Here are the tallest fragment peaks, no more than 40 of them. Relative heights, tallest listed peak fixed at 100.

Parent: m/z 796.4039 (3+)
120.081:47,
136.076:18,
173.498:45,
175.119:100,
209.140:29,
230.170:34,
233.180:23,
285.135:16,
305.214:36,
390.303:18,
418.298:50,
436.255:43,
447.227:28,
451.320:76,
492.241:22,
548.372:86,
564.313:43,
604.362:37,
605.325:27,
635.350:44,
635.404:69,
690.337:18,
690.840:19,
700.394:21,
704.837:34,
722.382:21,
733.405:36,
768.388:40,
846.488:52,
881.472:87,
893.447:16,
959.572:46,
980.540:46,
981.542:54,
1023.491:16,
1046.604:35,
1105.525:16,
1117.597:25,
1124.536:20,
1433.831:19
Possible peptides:
1) (tmtpro)-MQASNGETFHVLYLTTDR: very high, 99%
Molecular formula: C98[13C]7H164N26[15N]2O33S
Theoretical neutral mass: 2386.1912 Da
Mass error: -0.6 ppm
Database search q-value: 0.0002
Protein's organism: Rattus norvegicus
Observed mass: 2386.190 Da
Peak assignments: 175.12 y1 | 492.24 y4 | 605.33 y5 | 768.39 y6 | 881.47 y7 | 980.54 y8 | 1117.60 y9 | 436.26 b1 | 564.31 b2 | 635.35 b3 | 722.38 b4 | 893.45 b6 | 1105.53 b8-H2O | 120.08 immonium F | 136.08 immonium Y | 305.21 whole tag | 981.54 y8 M+1

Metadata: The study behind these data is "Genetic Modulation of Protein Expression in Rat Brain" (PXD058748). Sampled organism(s): Rattus norvegicus. Recorded for this sample: material: whole brain. Digest: trypsin. Peptides were fragmented with HCD and the spectra were recorded on Orbitrap Fusion.